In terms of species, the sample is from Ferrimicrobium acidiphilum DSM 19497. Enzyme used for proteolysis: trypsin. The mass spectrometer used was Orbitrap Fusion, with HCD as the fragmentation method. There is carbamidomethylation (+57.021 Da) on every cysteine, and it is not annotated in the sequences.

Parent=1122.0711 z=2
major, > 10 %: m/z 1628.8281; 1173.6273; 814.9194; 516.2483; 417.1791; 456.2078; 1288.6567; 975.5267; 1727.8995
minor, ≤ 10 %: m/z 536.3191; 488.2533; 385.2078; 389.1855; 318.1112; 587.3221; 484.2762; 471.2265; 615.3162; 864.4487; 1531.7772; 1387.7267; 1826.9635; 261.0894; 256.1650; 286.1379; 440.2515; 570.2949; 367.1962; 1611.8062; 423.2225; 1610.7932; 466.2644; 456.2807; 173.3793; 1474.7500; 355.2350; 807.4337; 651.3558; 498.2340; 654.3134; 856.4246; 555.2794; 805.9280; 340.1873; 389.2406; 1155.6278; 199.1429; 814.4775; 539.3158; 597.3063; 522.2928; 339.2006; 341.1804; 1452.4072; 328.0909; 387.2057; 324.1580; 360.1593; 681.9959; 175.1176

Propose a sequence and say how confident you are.
* MEGVVVPGSVDPTPAGVDFTIR: 0.99

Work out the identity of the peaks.
y1 (175.1176); internal VV (199.1429); internal GVV (256.1650); b2 (261.0894); internal EGV (286.1379); b3 (318.1112); internal VPGS (341.1804); internal GVVV (355.2350); internal PTPA (367.1962); internal EGVV (385.2078); a4 (389.1855); b4 (417.1791); internal PGSVD (456.2078); a5 (488.2533); b5-H2O (498.2340); b5 (516.2483); y4 (536.3191); y11 2+ (587.3221); b6-H2O (597.3063); b6 (615.3162); y7 (807.4337); y16 2+ (814.9194); b9 (856.4246); y17 2+ (864.4487); y9 (975.5267); y11-H2O (1155.6278); y11 (1173.6273); y12 (1288.6567); y13 (1387.7267); y14 (1474.7500); y15 (1531.7772); y16-NH3 (1611.8062); y16 (1628.8281); y17 (1727.8995); y18 (1826.9635)

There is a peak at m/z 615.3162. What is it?
m/z 615.3162 = b6; the first 6 residues (MEGVVV), charge 1+.

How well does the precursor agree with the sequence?
Calc. m/z 1122.0725, error -1.2 ppm.